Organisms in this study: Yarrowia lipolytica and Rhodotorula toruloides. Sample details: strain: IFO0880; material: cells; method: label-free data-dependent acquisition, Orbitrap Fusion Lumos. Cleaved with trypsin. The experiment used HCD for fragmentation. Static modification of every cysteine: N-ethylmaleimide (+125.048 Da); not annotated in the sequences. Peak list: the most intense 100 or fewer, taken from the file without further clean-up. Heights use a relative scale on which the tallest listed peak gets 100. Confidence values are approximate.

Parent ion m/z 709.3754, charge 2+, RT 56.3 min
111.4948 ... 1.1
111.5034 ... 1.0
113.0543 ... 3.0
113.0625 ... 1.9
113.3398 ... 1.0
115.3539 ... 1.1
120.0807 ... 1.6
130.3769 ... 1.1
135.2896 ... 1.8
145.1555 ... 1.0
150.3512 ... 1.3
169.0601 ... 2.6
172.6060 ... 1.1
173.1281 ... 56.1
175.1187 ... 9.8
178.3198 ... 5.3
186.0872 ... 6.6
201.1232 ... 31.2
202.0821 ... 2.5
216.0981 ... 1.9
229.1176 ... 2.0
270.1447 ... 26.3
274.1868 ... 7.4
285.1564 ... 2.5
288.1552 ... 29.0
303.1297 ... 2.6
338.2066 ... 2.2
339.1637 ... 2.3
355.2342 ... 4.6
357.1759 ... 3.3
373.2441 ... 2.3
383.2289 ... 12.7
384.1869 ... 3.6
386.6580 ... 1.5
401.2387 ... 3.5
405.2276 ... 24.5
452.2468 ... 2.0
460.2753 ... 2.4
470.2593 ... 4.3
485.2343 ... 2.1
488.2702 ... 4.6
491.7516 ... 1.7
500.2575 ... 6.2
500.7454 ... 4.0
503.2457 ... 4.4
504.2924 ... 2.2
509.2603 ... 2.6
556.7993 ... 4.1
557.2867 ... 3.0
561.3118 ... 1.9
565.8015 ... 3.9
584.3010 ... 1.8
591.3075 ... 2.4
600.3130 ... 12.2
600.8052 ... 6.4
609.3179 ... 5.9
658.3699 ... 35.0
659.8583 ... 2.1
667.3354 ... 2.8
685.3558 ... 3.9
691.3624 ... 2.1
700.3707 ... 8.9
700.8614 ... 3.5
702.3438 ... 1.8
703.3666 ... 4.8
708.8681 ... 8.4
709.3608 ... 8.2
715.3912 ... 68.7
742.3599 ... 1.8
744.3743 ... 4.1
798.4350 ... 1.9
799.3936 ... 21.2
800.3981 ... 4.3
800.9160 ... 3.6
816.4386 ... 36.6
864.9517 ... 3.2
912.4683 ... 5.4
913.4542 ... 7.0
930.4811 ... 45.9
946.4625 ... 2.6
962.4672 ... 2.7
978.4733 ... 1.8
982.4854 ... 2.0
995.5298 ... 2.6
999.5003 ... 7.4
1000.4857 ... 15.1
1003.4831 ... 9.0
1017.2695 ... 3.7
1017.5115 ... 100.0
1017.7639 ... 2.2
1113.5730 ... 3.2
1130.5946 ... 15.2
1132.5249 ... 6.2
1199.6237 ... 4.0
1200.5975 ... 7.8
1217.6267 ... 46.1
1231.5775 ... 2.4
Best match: SISLSNTGPGVMVR
Confidence in the match: 99%
Elemental formula: C59H104N18O20S; Cleavages seen: 12 of 13; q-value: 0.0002; Precursor neutral mass: 1416.736 Da; Peptide ends: one end was not made by the enzyme; Stretches of unproven order: S1-I2
Interpreted peaks: 173.1281 is a2 | 175.1187 is y1 | 201.1232 is b2 | 202.0821 is internal-SN | 216.0981 is internal-NT | 270.1447 is b3-H2O | 274.1868 is y2 | 288.1552 is b3 | 303.1297 is internal-SNT | 373.2441 is a4 | 383.2289 is b4-H2O | 401.2387 is b4 | 405.2276 is y3 | 460.2753 is a5 | 470.2593 is b5-H2O | 488.2702 is b5 | 500.2575 is y10-H2O++ | 500.7454 is y10-NH3++ | 504.2924 is y4 | 509.2603 is y10++ | 556.7993 is y11-H2O++ | 557.2867 is y11-NH3++ | 561.3118 is y5 | 565.8015 is y11++ | 584.3010 is b6-H2O | 600.3130 is y12-H2O++ | 600.8052 is y12-NH3++ | 609.3179 is y12++ | 658.3699 is y6 | 685.3558 is b7-H2O | 700.3707 is p-H2O++ | 700.8614 is p-NH3++ | 703.3666 is b7 | 715.3912 is y7 | 798.4350 is y8-H2O | 816.4386 is y8 | 912.4683 is y9-H2O | 913.4542 is y9-NH3 | 930.4811 is y9 | 999.5003 is y10-H2O | 1000.4857 is y10-NH3 | 1017.5115 is y10 | 1113.5730 is y11-NH3 | 1130.5946 is y11 | 1199.6237 is y12-H2O | 1200.5975 is y12-NH3 | 1217.6267 is y12